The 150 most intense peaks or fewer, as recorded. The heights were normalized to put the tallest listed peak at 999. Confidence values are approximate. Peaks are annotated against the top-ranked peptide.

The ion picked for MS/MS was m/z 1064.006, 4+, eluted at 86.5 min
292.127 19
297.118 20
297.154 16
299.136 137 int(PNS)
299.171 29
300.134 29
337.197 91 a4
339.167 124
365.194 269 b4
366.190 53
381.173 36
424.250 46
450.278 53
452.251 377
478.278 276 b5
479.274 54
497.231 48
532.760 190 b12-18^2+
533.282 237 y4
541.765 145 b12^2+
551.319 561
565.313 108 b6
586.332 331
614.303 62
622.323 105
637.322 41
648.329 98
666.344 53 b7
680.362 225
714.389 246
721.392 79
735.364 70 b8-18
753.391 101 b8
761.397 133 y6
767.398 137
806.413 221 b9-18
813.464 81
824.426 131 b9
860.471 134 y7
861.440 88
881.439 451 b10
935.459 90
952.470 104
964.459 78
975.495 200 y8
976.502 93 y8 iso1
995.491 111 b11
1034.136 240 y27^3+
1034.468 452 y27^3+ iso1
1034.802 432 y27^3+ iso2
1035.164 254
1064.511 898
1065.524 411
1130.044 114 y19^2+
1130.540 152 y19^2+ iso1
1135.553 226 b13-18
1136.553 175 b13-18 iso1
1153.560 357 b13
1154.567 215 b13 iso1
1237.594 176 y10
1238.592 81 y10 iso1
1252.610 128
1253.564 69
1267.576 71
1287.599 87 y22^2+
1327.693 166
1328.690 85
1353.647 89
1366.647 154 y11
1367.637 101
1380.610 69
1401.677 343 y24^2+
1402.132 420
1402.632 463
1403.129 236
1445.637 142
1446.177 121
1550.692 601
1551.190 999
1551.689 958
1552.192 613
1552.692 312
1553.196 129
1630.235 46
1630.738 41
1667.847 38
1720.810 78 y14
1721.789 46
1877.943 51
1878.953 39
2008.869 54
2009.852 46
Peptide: AGHVLSTSAGNSAPNSPMAMLHISSNPEKEFDDVIDNIMR, probability 0.99
Formula: C179H286N52O62S3
Calculated monoisotopic mass: 4251.9987 Da
Bond coverage: 20 of 39
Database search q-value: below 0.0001
Protein: Transcription factor EB (Tfeb, Q9R210)
Protein positions: 126-165
Taxon: Mus musculus
Residues the ladder does not order: A1-V4, P14-S16, P17-M18, A19-L21, H22-N26, P27-K29, F31-D32, I35-D36, N37-R40

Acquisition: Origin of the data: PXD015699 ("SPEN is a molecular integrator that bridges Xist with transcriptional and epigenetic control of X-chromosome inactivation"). Sample from Mus musculus. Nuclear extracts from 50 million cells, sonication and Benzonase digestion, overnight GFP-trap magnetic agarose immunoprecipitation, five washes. Sample conditions: material: nuclear extract; extract: GFP-trap immunoprecipitate. Digestion: trypsin. Mass spectrometer: Q Exactive HF-X. Fragmentation method: HCD.